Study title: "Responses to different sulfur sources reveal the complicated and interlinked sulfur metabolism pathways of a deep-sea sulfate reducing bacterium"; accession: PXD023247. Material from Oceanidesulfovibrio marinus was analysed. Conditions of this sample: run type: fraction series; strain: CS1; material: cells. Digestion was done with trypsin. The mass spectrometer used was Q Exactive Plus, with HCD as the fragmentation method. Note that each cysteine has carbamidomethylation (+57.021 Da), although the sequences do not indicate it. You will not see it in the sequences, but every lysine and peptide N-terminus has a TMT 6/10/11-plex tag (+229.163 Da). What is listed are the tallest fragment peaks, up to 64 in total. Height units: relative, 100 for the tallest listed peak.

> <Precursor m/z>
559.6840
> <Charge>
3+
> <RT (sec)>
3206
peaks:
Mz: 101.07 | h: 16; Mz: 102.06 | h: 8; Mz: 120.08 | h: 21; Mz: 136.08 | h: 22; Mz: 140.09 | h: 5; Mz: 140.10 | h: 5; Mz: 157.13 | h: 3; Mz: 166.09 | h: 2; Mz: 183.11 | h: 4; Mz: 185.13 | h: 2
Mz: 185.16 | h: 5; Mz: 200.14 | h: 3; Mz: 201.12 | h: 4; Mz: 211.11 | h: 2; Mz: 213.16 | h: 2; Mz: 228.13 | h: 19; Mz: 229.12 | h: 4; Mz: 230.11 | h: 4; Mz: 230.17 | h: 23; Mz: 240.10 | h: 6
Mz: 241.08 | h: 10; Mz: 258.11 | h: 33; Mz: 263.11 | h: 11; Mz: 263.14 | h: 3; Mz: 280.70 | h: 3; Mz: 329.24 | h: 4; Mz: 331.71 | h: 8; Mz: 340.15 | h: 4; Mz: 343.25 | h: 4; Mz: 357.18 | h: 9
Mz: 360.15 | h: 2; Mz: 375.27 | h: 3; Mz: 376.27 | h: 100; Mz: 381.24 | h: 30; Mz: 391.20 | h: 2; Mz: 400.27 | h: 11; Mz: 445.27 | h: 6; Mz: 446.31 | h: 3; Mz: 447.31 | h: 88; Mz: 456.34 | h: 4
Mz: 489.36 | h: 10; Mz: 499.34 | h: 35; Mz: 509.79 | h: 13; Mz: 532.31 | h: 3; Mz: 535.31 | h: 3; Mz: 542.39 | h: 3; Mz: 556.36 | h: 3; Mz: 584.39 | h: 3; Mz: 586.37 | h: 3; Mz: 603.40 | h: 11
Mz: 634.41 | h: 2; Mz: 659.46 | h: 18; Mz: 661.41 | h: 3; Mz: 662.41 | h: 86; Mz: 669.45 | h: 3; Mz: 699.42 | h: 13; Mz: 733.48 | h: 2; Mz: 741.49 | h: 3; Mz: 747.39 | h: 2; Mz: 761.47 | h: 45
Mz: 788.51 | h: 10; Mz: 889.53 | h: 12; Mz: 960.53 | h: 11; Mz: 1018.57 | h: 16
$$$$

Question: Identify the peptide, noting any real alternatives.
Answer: VAVYVQEVLAK
Conf.: secure

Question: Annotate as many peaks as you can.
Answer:
m/z 376.27: y1
m/z 447.31: y2
m/z 662.41: b4
m/z 761.47: b5
m/z 499.34: b3
m/z 258.11: internal QE
m/z 230.17: cleaved tag
m/z 136.08: imm Y
m/z 228.13: internal VQ
m/z 659.46: y4
m/z 1018.57: b7
m/z 101.07: imm Q
m/z 889.53: b6
m/z 400.27: b2
m/z 788.51: y5
m/z 357.18: internal VQE
m/z 102.06: imm E
m/z 240.10: internal QE-H2O
m/z 185.16: internal VL-CO
m/z 201.12: internal EV-CO
m/z 230.11: internal QE-CO
m/z 229.12: internal EV
m/z 329.24: b1
m/z 542.39: y3-H2O
m/z 200.14: internal VQ-CO
m/z 280.70: y3(2+)
m/z 263.14: internal VY
m/z 157.13: internal LA-CO
m/z 733.48: a5
m/z 213.16: internal VL
m/z 634.41: a4
m/z 391.20: internal YVQ
m/z 211.11: internal EV-H2O
m/z 185.13: internal LA

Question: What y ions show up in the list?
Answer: y1, y2, y3, y4 and y5.

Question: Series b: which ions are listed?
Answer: b1, b2, b3, b4, b5, b6 and b7.

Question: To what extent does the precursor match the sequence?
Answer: The calculated m/z comes out at 559.6832, for an error of +1.4 ppm.

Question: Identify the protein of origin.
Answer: DUF4892 domain-containing protein (E8L03_16110, A0ABX6NL45), residues 191 to 201; number of other genes with the same peptide: 1.